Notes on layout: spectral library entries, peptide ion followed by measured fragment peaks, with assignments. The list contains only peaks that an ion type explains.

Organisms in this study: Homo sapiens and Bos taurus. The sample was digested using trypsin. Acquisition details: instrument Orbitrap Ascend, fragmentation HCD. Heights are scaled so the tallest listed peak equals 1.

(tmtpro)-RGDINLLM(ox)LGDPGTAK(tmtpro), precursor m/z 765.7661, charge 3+
<pre>
155.080; 0.024 "internal PG"
317.182; 0.131 "b3^2"
380.231; 0.074 "y5-H2O^2"
389.240; 0.307 "y5^2"
430.744; 0.061 "b5^2"
451.316; 0.271 "y1"
487.289; 0.114 "b6^2"
522.356; 0.202 "y2"
543.828; 0.133 "b7^2"
617.343; 0.262 "b8^2"
623.392; 0.117 "y3"
633.365; 0.079 "b3"
673.890; 0.106 "b9^2"
680.411; 0.128 "y4"
702.396; 0.108 "b10^2"
751.404; 0.069 "b11-NH3^2"
759.905; 0.595 "b11^2"
760.409; 0.697 "b11^2 M+1"
777.470; 1.000 "y5"
808.442; 0.041 "b12^2"
843.464; 0.037 "b5-NH3"
892.499; 0.048 "y6"
949.522; 0.135 "y7"
1086.631; 0.077 "b7"
1145.638; 0.052 "y9-CH4SO"
1209.640; 0.041 "y9"
1346.747; 0.067 "b9"
1454.813; 0.115 "b11-CH4SO"
1518.812; 0.138 "b11"
</pre>
Probability: 99%

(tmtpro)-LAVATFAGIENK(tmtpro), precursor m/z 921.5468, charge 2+
<pre>
418.297; 0.910 "b1"
451.322; 0.467 "y1"
489.330; 0.936 "b2"
565.357; 0.569 "y2"
588.388; 1.000 "b3"
659.440; 0.664 "b4"
694.396; 0.458 "y3"
760.481; 0.514 "b5"
864.504; 0.735 "y5"
912.536; 0.686 "precursor-H2O^2"
913.021; 0.784 "precursor-NH3^2"
978.590; 0.473 "b7"
1035.599; 0.381 "b8"
1148.687; 0.375 "b9"
1183.659; 0.328 "y8"
1254.682; 0.583 "y9"
1353.767; 0.338 "y10"
1424.800; 0.431 "y11"
</pre>
Probability: 99%